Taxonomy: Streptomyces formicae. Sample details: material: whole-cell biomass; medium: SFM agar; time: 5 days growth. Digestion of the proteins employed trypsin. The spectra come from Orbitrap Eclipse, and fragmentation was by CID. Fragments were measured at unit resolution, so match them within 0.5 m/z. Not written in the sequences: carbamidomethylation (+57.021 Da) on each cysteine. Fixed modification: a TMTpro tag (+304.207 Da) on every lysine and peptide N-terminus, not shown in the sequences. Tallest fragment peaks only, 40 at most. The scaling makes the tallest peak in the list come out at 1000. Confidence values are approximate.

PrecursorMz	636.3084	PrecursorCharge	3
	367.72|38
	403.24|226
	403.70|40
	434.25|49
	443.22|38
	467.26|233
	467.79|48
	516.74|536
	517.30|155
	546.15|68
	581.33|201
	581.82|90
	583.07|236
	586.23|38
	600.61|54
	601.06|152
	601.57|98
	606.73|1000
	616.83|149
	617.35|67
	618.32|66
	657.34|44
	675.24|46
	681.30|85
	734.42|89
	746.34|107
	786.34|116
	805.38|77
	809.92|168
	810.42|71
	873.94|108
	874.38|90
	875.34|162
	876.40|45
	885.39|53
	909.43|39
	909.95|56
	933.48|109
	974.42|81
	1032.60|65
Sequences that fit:
1) EWNAQVEAEQEQAA | 90%
Theoretical neutral mass: 1905.9029 Da; Precursor mass error: +0.2 ppm; Cleavages seen: 11 of 13; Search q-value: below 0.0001; Protein: Iron utilization protein (KY5_1423, A0A291Q3Y7); Species: Streptomyces formicae; Measured neutral mass: 1905.903 Da; Residues whose order the peaks leave open: W2-N3, Q10-E11
Assigned peaks:
b4^2	403.24
b1	434.25
b5^2	467.26
b6^2	516.74
y5	546.15
b7^2	581.33
b8^2	616.83
y6-H2O	657.34
y6	675.24
b9^2	681.30
b3	734.42
y7	746.34
b4	805.38
b11^2	809.92
b12^2	873.94
y8	875.34
y8+i	876.40
b13^2	909.43
b5	933.48
y9	974.42
b6	1032.60